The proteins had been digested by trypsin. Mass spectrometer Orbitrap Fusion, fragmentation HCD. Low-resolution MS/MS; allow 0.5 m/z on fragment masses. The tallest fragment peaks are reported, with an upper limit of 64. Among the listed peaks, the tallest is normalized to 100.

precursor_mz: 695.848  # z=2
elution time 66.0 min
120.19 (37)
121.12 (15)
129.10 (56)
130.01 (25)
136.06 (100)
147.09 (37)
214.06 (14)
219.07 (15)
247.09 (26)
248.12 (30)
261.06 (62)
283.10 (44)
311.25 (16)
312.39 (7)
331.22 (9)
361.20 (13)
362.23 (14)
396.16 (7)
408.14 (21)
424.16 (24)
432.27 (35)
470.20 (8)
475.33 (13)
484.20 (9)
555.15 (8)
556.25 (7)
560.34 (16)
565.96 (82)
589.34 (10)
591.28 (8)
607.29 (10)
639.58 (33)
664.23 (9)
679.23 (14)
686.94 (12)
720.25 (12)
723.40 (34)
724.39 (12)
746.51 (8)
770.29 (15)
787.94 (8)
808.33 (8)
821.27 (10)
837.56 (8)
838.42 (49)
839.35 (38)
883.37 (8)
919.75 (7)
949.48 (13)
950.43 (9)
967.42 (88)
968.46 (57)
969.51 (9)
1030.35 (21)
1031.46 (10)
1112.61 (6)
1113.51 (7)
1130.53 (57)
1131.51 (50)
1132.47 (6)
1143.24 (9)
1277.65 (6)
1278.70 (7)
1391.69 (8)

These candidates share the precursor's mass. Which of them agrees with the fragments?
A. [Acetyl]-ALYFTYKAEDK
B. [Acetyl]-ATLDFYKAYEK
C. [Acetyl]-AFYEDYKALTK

Select C ([Acetyl]-AFYEDYKALTK).

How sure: very high
Matched peaks: 120.19 = immonium F, 129.10 = y1-H2O, 136.06 = immonium Y, 147.09 = y1, 248.12 = y2, 261.06 = b2, 361.20 = y3, 362.23 = y6^2, 396.16 = a3, 424.16 = b3, 432.27 = y4, 475.33 = y8-H2O^2, 484.20 = y8^2, 560.34 = y5, 565.96 = y9^2, 639.58 = y10^2, 686.94 = precursor-H2O^2, 723.40 = y6, 724.39 = y6 M+1, 838.42 = y7, 949.48 = y8-H2O, 967.42 = y8, 968.46 = y8 M+1, 1030.35 = b8, 1031.46 = b8 M+1, 1112.61 = y9-H2O, 1113.51 = y9-NH3, 1130.53 = y9, 1131.51 = y9 M+1, 1277.65 = y10